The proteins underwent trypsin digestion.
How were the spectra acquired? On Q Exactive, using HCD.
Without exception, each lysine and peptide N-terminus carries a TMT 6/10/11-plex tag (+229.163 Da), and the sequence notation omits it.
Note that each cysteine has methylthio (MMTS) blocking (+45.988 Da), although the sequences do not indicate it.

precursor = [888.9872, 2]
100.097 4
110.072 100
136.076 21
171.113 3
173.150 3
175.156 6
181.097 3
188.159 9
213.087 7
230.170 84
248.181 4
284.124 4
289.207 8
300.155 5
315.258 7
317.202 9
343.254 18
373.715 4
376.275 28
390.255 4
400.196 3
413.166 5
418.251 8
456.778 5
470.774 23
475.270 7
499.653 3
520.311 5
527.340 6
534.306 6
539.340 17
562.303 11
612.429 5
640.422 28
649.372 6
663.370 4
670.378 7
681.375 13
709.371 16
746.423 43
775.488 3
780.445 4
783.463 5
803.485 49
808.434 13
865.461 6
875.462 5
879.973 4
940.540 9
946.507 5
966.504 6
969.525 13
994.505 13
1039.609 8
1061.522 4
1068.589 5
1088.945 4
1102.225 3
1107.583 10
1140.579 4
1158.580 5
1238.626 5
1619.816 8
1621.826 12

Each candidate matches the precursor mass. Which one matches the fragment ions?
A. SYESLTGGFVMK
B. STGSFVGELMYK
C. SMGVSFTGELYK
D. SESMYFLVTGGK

B, i.e. STGSFVGELMYK. Match counts for b and y ions: 2 for A, 16 for B, 4 for C and 2 for D.

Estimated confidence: 99%
Assigned peaks:
y1 376.28
y2 539.34
y3 670.38
y4 783.46
y6 969.53
y7 1068.59
b1 317.20
b2 418.25
b3 475.27
b4 562.30
b5 709.37
b6 808.43
b7 865.46
b8 994.51
b9 1107.58
b10 1238.63
a1 289.21
a2 390.26
a4 534.31
a5 681.38
a6 780.45
a8 966.50
precursor-H2O(2+) 879.97
internal GEL 300.16
imm. Y 136.08
tag ion 230.17
Probable second peptide in the scan: LPSLYHVLGPTTPDAEPGSEK (3+, m/z 889.49): b3 527.34, b4 640.42, y4 649.37, y5 746.42, b5 803.49, y6 875.46, b6 940.54, y7 946.51, b7 1039.61, y9 1158.58